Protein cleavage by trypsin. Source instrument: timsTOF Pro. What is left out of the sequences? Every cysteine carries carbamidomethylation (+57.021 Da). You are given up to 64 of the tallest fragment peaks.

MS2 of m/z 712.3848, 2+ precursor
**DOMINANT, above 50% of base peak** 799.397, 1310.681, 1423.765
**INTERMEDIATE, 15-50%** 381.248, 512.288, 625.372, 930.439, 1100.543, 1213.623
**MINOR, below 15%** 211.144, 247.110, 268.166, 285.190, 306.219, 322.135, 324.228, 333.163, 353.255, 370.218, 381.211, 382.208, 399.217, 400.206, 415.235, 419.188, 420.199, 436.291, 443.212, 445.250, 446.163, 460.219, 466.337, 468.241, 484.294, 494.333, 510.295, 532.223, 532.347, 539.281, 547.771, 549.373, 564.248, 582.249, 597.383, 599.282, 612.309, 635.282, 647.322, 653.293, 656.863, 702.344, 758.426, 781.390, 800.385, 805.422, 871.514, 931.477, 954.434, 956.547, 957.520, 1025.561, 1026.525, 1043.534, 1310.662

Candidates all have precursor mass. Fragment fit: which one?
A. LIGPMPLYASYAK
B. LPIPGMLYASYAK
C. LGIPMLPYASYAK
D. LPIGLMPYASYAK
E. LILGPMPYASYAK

LPIGLMPYASYAK, option D. b and y ions matched to peaks: 8 for A, 9 for B, 11 for C, 15 for D and 10 for E.

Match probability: 99%
Assignments:
mz,ion
211.144,b2
268.166,int PIG
306.219,b3-H2O
324.228,b3
353.255,a4
381.211,y3
381.248,b4
400.206,y7²⁺
415.235,int IGLM
466.337,a5
468.241,y4
494.333,b5
512.288,int PIGLM
539.281,y5
625.372,b6
653.293,int PYASYA
702.344,y6
781.390,y7-H2O
799.397,y7
930.439,y8
1100.543,y10
1213.623,y11
1310.681,y12
1423.765,precursor